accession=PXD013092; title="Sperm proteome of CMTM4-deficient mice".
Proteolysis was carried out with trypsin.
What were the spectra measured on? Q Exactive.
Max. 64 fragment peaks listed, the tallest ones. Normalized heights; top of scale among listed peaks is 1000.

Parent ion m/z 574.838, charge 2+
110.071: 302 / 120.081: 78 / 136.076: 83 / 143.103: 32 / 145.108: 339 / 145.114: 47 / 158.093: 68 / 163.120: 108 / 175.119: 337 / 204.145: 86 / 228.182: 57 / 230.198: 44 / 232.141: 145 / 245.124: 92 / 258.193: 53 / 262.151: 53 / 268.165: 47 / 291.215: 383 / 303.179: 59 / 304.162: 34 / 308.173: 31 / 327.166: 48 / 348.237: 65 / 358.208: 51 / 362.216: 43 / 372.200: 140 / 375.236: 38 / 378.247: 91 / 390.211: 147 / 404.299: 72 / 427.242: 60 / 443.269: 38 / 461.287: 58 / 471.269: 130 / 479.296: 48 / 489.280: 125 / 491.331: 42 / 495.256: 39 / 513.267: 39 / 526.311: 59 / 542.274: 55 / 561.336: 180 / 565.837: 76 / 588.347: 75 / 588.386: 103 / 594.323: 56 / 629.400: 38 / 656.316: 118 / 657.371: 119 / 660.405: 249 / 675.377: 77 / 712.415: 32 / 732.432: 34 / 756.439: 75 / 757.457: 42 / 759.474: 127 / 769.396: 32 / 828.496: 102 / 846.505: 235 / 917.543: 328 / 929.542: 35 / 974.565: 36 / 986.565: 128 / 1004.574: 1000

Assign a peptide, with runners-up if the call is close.
(itraq4)-SASVVSVISR
Confidence: 99%
Close rivals: none close

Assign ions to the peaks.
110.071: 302 unassigned / 120.081: 78 unassigned / 136.076: 83 unassigned / 143.103: 32 unassigned / 145.108: 339 whole tag / 145.114: 47 unassigned / 158.093: 68 y1-NH3 / 163.120: 108 unassigned / 175.119: 337 y1 / 204.145: 86 a1 / 228.182: 57 unassigned / 230.198: 44 unassigned / 232.141: 145 b1 / 245.124: 92 y2-NH3 / 258.193: 53 unassigned / 262.151: 53 y2 / 268.165: 47 unassigned / 291.215: 383 unassigned / 303.179: 59 b2 / 304.162: 34 unassigned / 308.173: 31 unassigned / 327.166: 48 unassigned / 348.237: 65 unassigned / 358.208: 51 y3-NH3 / 362.216: 43 a3 / 372.200: 140 b3-H2O / 375.236: 38 y3 / 378.247: 91 unassigned / 390.211: 147 b3 / 404.299: 72 unassigned / 427.242: 60 unassigned / 443.269: 38 unassigned / 461.287: 58 a4 / 471.269: 130 b4-H2O / 479.296: 48 unassigned / 489.280: 125 b4 / 491.331: 42 unassigned / 495.256: 39 unassigned / 513.267: 39 unassigned / 526.311: 59 unassigned / 542.274: 55 unassigned / 561.336: 180 y5 / 565.837: 76 prec-H2O 2+ / 588.347: 75 b5 / 588.386: 103 unassigned / 594.323: 56 unassigned / 629.400: 38 unassigned / 656.316: 118 unassigned / 657.371: 119 b6-H2O / 660.405: 249 y6 / 675.377: 77 b6 / 712.415: 32 unassigned / 732.432: 34 unassigned / 756.439: 75 b7-H2O / 757.457: 42 unassigned / 759.474: 127 y7 / 769.396: 32 unassigned / 828.496: 102 y8-H2O / 846.505: 235 y8 / 917.543: 328 y9 / 929.542: 35 unassigned / 974.565: 36 b9 / 986.565: 128 unassigned / 1004.574: 1000 unassigned

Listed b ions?
b1, b2, b3, b4, b5, b6 and b9.

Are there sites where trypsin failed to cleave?
No.

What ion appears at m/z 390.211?
Assignment for m/z 390.211: b3, i.e. the first 3 residues (SAS), charge 1+.

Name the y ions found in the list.
y1, y2, y3, y5, y6, y7, y8 and y9.